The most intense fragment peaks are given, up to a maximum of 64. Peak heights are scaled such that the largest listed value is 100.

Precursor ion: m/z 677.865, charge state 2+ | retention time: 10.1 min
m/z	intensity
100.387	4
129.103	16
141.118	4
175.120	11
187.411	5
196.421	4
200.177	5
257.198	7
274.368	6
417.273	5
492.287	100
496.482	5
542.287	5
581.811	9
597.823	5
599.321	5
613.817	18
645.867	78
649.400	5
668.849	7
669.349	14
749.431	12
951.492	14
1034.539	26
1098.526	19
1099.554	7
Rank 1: KKM(ox)SDYAVQLR - 99%
Modifications: oxidation on M3 | Bond coverage: 5 of 10 | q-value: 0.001 | Measured neutral mass: 1353.715 Da | Stretches of unproven order: S4-D5, Y6-L10
Assigned peaks:
* 645.867 = precursor-CH4SO++
* 1098.526 = y9
* 613.817 = y10++
* 951.492 = y8
* 669.349 = precursor-NH3++
* 749.431 = y6
* 175.120 = y1
* 257.198 = b2
* 668.849 = precursor-H2O++

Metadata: Experimental condition: material: cells; genotype: wild type; treatment: electron donor: ethanol; dose: 20 mM; medium: sulfate basal medium with cobalt and vitamin B12; time: mid-exponential phase. The digesting enzyme was trypsin. Spectra were acquired by HCD fragmentation; the instrument was Orbitrap Exploris 480.